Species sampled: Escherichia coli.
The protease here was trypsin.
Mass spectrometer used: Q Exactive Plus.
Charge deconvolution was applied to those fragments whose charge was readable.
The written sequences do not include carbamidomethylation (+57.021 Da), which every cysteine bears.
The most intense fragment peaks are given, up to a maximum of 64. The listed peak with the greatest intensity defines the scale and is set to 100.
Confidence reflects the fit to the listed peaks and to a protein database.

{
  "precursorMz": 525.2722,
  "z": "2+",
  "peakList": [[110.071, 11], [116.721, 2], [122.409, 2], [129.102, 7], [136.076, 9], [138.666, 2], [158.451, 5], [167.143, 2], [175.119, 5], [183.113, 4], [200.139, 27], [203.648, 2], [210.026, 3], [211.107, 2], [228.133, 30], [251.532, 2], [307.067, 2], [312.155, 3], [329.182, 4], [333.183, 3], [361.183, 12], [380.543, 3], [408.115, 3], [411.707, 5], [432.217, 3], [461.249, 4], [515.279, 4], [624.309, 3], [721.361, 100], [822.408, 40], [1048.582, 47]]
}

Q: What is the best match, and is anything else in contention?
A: NLTPYQSAR, very high, 99%

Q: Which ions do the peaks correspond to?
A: y(6) = 721.361, y(7) = 822.408, b(2) = 228.133, a(2) = 200.139, y(6)++ = 361.183, imm Y = 136.076, y(1) = 175.119, y(7)++ = 411.707, b(3) = 329.182, y(4) = 461.249, y(5) = 624.309, y(3) = 333.183, b(3)-NH3 = 312.155, b(2)-NH3 = 211.107